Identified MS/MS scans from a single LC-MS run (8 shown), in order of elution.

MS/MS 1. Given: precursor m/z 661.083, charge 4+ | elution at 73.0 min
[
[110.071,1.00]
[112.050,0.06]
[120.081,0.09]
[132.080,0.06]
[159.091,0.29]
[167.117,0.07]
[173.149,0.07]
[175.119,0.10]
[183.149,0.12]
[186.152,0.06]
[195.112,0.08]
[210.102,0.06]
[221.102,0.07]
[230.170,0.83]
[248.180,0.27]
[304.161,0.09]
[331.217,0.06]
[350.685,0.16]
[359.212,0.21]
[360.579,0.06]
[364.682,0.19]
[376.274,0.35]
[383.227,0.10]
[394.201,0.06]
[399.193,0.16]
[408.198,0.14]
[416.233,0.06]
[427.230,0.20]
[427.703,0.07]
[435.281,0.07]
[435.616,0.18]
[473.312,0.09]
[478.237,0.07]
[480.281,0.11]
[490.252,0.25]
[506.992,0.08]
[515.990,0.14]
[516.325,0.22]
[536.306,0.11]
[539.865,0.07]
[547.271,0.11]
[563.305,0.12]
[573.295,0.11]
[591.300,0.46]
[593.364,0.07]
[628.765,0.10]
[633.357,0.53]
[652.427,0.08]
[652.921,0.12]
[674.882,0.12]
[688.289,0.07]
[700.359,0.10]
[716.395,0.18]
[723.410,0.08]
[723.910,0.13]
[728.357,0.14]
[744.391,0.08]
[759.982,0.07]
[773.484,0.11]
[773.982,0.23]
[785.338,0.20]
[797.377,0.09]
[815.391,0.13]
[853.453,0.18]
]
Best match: [+229.1629]-EMTHSWPPPLTAIHT[+79.9663]PC[+57.0215]K[+229.1629] (prob. 99%)
Modifications: a TMT 6/10/11-plex tag on the N-terminus, phosphorylation on T15, carbamidomethylation on C17 and a TMT 6/10/11-plex tag on K18
Explained intensity: 64%
Marked peaks: H immonium 110.071, W immonium 159.091, int PP-CO 167.117, int PP 195.112, cleaved tag 230.170, a1 331.217, b1 359.212, b4 2+ 364.682, y1 376.274, int PLTA 383.227, b5-H2O 2+ 399.193, b5 2+ 408.198, y5-H3PO4 2+ 427.230, int PPLTA 480.281, b2 490.252, y2 536.306, a3 563.305, b3 591.300, int PPLTAI 593.364, y3 633.357, y10-H3PO4 2+ 674.882, a4 700.359, y4-H3PO4 716.395, y11-H3PO4 2+ 723.410, y11-H3PO4 2+ isotope 723.910, b4 728.357, b5-H2O 797.377, b5 815.391, y5-H3PO4 853.453

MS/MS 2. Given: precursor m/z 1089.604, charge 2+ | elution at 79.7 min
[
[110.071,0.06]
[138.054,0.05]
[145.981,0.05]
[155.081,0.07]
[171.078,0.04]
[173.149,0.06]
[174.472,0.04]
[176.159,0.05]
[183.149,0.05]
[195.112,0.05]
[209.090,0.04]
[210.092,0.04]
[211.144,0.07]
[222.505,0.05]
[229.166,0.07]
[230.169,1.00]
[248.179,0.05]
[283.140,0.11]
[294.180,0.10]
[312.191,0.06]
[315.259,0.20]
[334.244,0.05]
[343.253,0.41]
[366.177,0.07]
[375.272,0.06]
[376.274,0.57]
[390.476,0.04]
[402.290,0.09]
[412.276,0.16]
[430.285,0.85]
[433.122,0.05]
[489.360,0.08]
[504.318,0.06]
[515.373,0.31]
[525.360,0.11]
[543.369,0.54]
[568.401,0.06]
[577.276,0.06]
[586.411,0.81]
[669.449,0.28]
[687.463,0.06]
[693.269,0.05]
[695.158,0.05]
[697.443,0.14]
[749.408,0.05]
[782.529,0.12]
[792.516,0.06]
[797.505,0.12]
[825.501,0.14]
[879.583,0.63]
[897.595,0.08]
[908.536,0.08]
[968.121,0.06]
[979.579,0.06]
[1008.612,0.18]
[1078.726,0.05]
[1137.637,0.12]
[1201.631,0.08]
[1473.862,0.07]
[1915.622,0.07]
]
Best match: [+229.1629]-ISLPGQM[+15.9949]AGTPIT[+79.9663]PLK[+229.1629] (prob. 98%)
Modifications: a TMT 6/10/11-plex tag on the N-terminus, oxidation on M7, phosphorylation on T13 and a TMT 6/10/11-plex tag on K16
Explained intensity: 81%
Marked peaks: int PG 155.081, int LP-CO 183.149, int LP 211.144, cleaved tag 230.169, int PGQ 283.140, int TPI-H2O 294.180, int TPI 312.191, a1 315.259, b1 343.253, y1 376.274, a2 402.290, b2-H2O 412.276, b2 430.285, y2 489.360, a3 515.373, b3-H2O 525.360, b3 543.369, y3-H2O 568.401, y3 586.411, y4-H3PO4 669.449, b5 697.443, y4-H2O 749.408, y5-H3PO4 782.529, a6 797.505, b6 825.501, y6-H3PO4 879.583, b7-CH4SO 908.536, b8-CH4SO 979.579, b10-CH4SO 1137.637, b10 1201.631

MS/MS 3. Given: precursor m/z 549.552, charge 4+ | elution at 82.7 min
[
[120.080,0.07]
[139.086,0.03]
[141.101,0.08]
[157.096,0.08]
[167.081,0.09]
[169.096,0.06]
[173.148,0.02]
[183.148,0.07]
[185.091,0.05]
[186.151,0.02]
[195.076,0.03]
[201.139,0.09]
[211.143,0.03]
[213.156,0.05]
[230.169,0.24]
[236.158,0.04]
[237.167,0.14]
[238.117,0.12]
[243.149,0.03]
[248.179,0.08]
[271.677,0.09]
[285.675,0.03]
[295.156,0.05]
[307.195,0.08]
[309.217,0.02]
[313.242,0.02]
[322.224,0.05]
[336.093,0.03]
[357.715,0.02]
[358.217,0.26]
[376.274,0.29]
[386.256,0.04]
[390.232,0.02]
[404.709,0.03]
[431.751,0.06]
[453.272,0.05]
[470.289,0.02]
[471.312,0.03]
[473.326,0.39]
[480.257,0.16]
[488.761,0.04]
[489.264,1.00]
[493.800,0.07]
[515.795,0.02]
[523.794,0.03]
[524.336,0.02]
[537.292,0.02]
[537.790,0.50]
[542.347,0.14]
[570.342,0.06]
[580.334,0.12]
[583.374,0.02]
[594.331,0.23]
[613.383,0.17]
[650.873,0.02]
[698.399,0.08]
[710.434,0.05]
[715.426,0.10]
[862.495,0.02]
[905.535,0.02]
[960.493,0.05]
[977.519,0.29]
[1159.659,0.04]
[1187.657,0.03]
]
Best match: [+229.1629]-RTLDFDPLLSPAS[+79.9663]PK[+229.1629] (prob. 99%)
Modifications: a TMT 6/10/11-plex tag on the N-terminus, phosphorylation on S13 and a TMT 6/10/11-plex tag on K15
Explained intensity: 80%
Marked peaks: F immonium 120.080, int PA-CO 141.101, int SP-CO 157.096, int SP-H2O 167.081, int PA 169.096, int PL-CO 183.148, int SP 185.091, int PL 211.143, cleaved tag 230.169, y2 2+ 237.167, y3-H3PO4 2+ 271.677, y4-H3PO4 2+ 307.195, int PAS[+79.9663] 336.093, b4 2+ 358.217, y1 376.274, y5 2+ 404.709, b5 2+ 431.751, b2-NH3 470.289, y2 473.326, b6-H2O 2+ 480.257, b6 2+ 489.264, b7 2+ 537.790, y3-H3PO4 542.347, b3-NH3 583.374, b8 2+ 594.331, y4-H3PO4 613.383, b9 2+ 650.873, b4-NH3 698.399, y5-H3PO4 710.434, b4 715.426, b5 862.495, b6-NH3 960.493, b6 977.519, a8 1159.659, b8 1187.657

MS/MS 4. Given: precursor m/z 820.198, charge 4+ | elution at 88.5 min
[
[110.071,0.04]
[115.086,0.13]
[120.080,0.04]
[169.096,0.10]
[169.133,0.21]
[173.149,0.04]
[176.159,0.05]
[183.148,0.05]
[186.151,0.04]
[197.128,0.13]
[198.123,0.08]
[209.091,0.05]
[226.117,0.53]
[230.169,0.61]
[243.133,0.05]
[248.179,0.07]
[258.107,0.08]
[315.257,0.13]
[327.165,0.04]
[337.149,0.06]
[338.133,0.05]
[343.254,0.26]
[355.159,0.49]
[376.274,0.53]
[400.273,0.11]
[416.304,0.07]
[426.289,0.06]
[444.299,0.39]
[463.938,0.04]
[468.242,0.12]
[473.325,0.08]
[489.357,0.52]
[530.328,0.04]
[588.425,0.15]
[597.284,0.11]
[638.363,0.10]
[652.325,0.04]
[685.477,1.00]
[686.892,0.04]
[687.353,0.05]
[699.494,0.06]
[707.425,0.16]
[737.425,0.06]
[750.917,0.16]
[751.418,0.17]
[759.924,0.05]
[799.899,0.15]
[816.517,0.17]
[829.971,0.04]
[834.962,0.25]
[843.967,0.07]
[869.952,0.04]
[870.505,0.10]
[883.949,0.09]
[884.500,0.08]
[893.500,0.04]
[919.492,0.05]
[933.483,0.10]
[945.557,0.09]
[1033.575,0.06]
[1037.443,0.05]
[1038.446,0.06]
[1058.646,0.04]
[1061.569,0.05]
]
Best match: [+229.1629]-LTPPS[+79.9663]PVRSEPQPAVPQELEMPVLK[+229.1629] (prob. 98%)
Modifications: a TMT 6/10/11-plex tag on the N-terminus, phosphorylation on S5 and a TMT 6/10/11-plex tag on K25
Explained intensity: 83%
Marked peaks: int PA 169.096, int PV-CO 169.133, int PV 197.128, int PQ-CO 198.123, int PQ 226.117, cleaved tag 230.169, int EL 243.133, int QE 258.107, a1 315.257, int EPQ-H2O 337.149, b1 343.254, int EPQ 355.159, y1 376.274, a2 416.304, b2-H2O 426.289, b2 444.299, int PQEL 468.242, y2 489.357, b8-H3PO4 2+ 530.328, y3 588.425, int PQELE 597.284, b10-H3PO4 2+ 638.363, y4 685.477, b11-H3PO4 2+ 686.892, b10 2+ 687.353, b5-H3PO4 707.425, b12-H3PO4 2+ 750.917, b12-H3PO4 2+ isotope 751.418, b12 2+ 799.899, y5 816.517, b14-H3PO4 2+ 834.962, b14 2+ 883.949, b15-H3PO4 2+ 884.500, b15 2+ 933.483, y6 945.557, y7 1058.646, b18-H3PO4 2+ 1061.569

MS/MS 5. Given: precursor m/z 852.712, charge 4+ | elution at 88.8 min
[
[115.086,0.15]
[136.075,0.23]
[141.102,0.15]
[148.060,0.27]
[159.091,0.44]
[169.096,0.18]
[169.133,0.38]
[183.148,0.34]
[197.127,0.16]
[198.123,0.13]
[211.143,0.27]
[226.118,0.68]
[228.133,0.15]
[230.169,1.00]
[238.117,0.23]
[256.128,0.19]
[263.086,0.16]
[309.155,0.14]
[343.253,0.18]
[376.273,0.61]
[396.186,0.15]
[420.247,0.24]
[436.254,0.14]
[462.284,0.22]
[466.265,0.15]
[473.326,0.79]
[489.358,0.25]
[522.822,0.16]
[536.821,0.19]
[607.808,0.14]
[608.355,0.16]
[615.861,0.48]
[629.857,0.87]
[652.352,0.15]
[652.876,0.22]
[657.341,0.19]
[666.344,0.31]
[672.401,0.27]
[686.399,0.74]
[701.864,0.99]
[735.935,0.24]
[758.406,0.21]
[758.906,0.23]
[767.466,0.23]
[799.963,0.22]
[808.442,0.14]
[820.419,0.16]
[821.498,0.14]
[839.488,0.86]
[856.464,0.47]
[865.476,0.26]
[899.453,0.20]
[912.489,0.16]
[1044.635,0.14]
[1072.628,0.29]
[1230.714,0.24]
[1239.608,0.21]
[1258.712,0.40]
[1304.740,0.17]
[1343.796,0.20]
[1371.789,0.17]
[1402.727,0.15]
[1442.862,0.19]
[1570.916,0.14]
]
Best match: [+229.1629]-LIRPEYAWIVQPVSGAVYDRPGAS[+79.9663]PK[+229.1629] (prob. 90%)
Modifications: a TMT 6/10/11-plex tag on the N-terminus, phosphorylation on S24 and a TMT 6/10/11-plex tag on K26
Explained intensity: 57%
Marked peaks: Y immonium 136.075, W immonium 159.091, int PV-CO 169.133, int PV 197.127, int QP-CO 198.123, int QP 226.118, int VQ 228.133, cleaved tag 230.169, b1 343.253, y1 376.273, y7-H3PO4 2+ 462.284, y2 473.326, b7 2+ 536.821, b8 2+ 629.857, b9 2+ 686.399, b10 2+ 735.935, y13-H3PO4 2+ 758.406, y13-H3PO4 2+ isotope 758.906, b11 2+ 799.963, b5-NH3 821.498, b12-H2O 2+ 839.488, y15-H3PO4 2+ 856.464, a7 1044.635, b7 1072.628, a8 1230.714, b8 1258.712, a9 1343.796, b9 1371.789

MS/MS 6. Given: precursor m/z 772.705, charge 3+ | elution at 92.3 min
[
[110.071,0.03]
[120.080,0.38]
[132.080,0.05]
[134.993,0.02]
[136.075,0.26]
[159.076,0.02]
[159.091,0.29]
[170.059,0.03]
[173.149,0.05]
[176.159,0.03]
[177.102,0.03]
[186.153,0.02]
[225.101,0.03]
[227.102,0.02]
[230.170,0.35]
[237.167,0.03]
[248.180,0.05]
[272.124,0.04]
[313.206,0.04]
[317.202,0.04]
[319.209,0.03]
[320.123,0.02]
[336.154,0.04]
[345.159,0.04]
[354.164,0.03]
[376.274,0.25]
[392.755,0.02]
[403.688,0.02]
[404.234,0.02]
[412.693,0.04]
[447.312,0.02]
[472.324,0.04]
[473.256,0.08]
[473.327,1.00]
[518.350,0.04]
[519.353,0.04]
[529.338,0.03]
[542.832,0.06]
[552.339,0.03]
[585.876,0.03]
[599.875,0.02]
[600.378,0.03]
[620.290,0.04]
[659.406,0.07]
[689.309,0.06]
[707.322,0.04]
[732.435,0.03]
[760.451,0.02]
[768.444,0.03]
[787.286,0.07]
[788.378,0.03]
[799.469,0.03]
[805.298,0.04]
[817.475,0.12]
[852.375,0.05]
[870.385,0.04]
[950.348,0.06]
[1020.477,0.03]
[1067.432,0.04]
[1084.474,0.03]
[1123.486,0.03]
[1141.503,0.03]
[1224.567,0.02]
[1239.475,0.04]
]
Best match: [+229.1629]-SSS[+79.9663]M[+15.9949]SYVDGFIGTWPK[+229.1629] (prob. 95%)
Modifications: a TMT 6/10/11-plex tag on the N-terminus, phosphorylation on S3, oxidation on M4 and a TMT 6/10/11-plex tag on K16
Explained intensity: 74%
Marked peaks: F immonium 120.080, Y immonium 136.075, int GT 159.076, W immonium 159.091, cleaved tag 230.170, y2 2+ 237.167, int VDG 272.124, b1 317.202, int DGF 320.123, y1 376.274, b2 404.234, b3-H3PO4 473.256, y2 473.327, b4-H3PO4 620.290, y3 659.406, b5-H3PO4 707.322, y4 760.451, b5-H2O 787.286, y5-H2O 799.469, b5 805.298, y5 817.475, b6-H3PO4 870.385, b6-H2O 950.348, b7 1067.432, b8-H3PO4 1084.474, b9-H3PO4 1141.503, b9 1239.475

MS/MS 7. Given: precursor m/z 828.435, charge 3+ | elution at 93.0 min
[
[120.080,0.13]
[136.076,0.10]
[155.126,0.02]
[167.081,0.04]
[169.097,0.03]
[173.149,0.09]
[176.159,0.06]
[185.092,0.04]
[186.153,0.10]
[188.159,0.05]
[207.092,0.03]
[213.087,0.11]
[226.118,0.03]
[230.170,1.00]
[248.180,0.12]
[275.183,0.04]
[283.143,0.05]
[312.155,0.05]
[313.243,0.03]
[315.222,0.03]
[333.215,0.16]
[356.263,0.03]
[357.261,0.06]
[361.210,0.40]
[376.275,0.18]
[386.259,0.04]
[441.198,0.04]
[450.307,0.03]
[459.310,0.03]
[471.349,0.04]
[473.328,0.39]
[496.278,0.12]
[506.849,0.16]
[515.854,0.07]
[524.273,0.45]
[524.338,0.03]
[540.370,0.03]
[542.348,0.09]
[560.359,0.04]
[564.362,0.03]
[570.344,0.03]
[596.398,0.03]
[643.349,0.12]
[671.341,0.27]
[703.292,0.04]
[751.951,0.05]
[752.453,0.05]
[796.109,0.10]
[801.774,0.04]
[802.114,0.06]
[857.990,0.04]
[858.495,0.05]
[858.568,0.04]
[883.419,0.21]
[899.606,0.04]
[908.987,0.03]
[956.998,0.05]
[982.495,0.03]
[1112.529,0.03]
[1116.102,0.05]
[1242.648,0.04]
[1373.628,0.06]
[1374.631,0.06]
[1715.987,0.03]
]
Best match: [+229.1629]-MYFPDVEFDIK[+229.1629]S[+79.9663]PK[+229.1629] (prob. 99%)
Modifications: a TMT 6/10/11-plex tag on the N-terminus, a TMT 6/10/11-plex tag on K11, phosphorylation on S12 and a TMT 6/10/11-plex tag on K14
Explained intensity: 75%
Marked peaks: F immonium 120.080, Y immonium 136.076, int PD-CO 185.092, int PD 213.087, cleaved tag 230.170, y3-NH3 2+ 312.155, a1 333.215, b1 361.210, y1 376.275, int PDVE 441.198, y4-H3PO4 2+ 450.307, int IK[+229.1629] 471.349, y2 473.328, a2 496.278, y5-H3PO4 2+ 506.849, b2 524.273, y3-H3PO4 542.348, y6-H3PO4 2+ 564.362, a3 643.349, b3 671.341, int PDVEFD 703.292, y9-H3PO4 2+ 751.951, y9-H3PO4 2+ isotope 752.453, y11-H3PO4 2+ 857.990, y11-H3PO4 2+ isotope 858.495, b5 883.419, y4-H3PO4 899.606, b12-H3PO4 2+ 956.998, b6 982.495, b9 1373.628, b9 isotope 1374.631

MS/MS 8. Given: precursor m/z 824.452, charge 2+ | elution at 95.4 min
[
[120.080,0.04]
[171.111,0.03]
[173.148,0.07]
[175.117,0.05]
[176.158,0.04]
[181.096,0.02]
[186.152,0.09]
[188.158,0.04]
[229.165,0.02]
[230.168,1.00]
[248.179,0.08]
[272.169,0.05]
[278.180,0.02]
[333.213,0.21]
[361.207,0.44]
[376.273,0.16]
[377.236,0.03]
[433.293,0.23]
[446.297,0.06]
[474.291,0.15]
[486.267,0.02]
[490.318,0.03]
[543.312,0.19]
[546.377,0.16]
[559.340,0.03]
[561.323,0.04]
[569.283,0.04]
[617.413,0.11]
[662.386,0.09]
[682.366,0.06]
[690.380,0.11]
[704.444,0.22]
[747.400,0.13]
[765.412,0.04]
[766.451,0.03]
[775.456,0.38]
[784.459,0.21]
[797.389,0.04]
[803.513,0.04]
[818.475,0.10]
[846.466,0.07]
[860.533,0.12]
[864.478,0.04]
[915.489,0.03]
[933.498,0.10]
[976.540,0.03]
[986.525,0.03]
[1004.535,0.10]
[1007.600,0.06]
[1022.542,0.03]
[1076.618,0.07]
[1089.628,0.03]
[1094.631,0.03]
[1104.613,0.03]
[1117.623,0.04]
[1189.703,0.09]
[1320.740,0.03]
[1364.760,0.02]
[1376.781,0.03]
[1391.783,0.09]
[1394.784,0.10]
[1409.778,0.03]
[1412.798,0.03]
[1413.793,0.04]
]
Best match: [+229.1629]-MLS[+79.9663]FGVSALGK[+229.1629] (prob. 99%)
Modifications: a TMT 6/10/11-plex tag on the N-terminus, phosphorylation on S3 and a TMT 6/10/11-plex tag on K11
Explained intensity: 70%
Marked peaks: F immonium 120.080, int LG 171.111, cleaved tag 230.168, a1 333.213, b1 361.207, y1 376.273, y2 433.293, a2 446.297, b2 474.291, b3-H3PO4 543.312, y3 546.377, y4 617.413, b4-H3PO4 690.380, y5 704.444, b5-H3PO4 747.400, prec-H3PO4 2+ 775.456, y6 803.513, b6-H3PO4 846.466, y7 860.533, b7-H3PO4 933.498, b8-H3PO4 1004.535, y8 1007.600, y9-H3PO4 1076.618, b9-H3PO4 1117.623, y10-H3PO4 1189.703

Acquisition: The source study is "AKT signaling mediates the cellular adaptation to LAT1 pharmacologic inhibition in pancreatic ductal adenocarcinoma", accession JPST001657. Biological source: Homo sapiens. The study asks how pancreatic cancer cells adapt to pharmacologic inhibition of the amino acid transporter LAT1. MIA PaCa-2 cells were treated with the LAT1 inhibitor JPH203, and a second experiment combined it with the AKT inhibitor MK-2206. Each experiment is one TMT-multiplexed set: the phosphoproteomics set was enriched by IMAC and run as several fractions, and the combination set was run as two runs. Digestion was done with trypsin. Note that the instrument was Q Exactive.